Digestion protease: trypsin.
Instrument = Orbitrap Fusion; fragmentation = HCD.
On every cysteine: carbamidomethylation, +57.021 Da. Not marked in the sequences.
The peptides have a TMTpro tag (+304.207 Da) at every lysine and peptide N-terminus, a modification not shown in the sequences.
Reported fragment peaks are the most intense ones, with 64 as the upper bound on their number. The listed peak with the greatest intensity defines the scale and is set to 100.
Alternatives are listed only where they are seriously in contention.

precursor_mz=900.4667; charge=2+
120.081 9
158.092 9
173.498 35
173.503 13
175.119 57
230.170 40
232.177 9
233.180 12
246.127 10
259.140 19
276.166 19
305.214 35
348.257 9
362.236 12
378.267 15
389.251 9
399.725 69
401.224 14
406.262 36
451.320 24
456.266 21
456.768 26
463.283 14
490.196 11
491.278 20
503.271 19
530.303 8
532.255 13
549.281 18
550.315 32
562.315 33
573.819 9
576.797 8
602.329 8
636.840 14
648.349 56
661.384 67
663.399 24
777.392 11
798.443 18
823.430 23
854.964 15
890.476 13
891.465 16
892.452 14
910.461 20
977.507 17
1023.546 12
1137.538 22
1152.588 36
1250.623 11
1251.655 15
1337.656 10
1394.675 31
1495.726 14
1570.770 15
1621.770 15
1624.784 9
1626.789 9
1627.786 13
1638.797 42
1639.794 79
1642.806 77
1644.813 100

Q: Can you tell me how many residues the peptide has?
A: Residue count: 13.

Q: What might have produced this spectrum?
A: TGSLCSLEVCITR
Certainty: 99%

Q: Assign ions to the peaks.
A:
175.119 y1
648.349 y5
406.262 b1
1152.588 b8
305.214 cleaved tag
550.315 b3
1394.675 y12
663.399 b4
823.430 b5
1137.538 y9
910.461 b6
276.166 y2
259.140 y2-NH3
549.281 y4
977.507 y8
891.465 p-H2O++
378.267 a1
1251.655 b9
463.283 b2
892.452 b6-H2O
890.476 y7
532.255 y4-NH3
1023.546 b7
777.392 y6
1250.623 y10
490.196 internal CSLE
1337.656 y11
158.092 y1-NH3
389.251 y3

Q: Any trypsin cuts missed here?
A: It has none.

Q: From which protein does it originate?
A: Trafficking protein particle complex subunit 10 (Trappc10, F1MAQ4), residues 1076 to 1088.